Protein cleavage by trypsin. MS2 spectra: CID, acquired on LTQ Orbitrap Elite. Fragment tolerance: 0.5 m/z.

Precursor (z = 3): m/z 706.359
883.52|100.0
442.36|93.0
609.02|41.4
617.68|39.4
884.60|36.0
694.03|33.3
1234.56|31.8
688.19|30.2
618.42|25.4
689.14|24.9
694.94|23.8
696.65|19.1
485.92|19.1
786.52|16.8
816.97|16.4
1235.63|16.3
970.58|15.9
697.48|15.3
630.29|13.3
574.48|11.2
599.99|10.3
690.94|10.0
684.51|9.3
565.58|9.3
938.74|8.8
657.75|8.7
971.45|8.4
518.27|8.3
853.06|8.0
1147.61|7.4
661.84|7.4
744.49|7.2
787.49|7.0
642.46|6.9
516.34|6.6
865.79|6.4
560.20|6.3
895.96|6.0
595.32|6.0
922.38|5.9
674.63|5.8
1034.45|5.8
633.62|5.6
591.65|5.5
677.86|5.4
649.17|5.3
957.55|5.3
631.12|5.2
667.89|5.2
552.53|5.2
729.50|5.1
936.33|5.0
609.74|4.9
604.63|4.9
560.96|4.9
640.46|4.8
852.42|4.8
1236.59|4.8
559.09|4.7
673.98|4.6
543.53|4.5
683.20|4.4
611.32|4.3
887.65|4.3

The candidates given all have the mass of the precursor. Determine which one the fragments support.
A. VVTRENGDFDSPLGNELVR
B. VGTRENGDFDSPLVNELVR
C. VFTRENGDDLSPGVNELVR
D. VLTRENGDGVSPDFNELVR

The answer is C. Matched b and y ions by option: 5 for A, 11 for B, 21 for C and 6 for D.

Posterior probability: 99%
Fragment ions:
  442.36 y8(2+)
  485.92 y9(2+)
  516.34 y4
  574.48 b10(2+)
  599.99 y11(2+)
  609.02 b11-18(2+)
  617.68 b11(2+)
  630.29 y5
  631.12 y5 isotope
  729.50 y6
  744.49 b14(2+)
  786.52 y7
  883.52 y8
  884.60 y8 isotope
  922.38 b17(2+)
  970.58 y9
  971.45 y9 isotope
  1034.45 b9
  1147.61 b10
  1234.56 b11
  1235.63 b11 isotope